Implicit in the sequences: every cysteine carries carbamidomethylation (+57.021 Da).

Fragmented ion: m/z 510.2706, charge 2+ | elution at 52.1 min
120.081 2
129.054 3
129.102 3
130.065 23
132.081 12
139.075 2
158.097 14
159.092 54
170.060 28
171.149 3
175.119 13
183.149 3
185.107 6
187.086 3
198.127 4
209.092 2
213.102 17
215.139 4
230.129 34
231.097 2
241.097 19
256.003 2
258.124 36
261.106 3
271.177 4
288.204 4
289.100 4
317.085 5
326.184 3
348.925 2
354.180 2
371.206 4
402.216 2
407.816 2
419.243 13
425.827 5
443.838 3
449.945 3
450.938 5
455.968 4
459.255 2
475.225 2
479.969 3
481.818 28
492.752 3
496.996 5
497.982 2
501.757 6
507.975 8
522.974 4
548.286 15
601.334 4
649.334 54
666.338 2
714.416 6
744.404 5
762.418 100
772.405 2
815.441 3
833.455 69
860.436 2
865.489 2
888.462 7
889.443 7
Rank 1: WALTEMIR
Estimated probability: 0.99
Modified residues: none | Formula: C46H74N12O12S | Backbone bonds with an ion: 7 of 7 | Source protein: Nicolin-1 (NICN1, Q9BSH3) | Measured neutral mass: 1018.527 Da
Peak annotations:
* 762.418 = y6
* 833.455 = y7
* 159.092 = Imm-W
* 649.334 = y5
* 258.124 = b2
* 230.129 = a2
* 548.286 = y4
* 175.119 = y1
* 419.243 = y3
* 501.757 = parent-NH3++
* 744.404 = y6-H2O
* 288.204 = y2
* 371.206 = b3
* 215.139 = internal LT
* 271.177 = y2-NH3
* 815.441 = y7-H2O
* 231.097 = internal TE
* 475.225 = internal LTEM
* 402.216 = y3-NH3

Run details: The sample analysed here came from Homo sapiens. Fragmentation was carried out by HCD.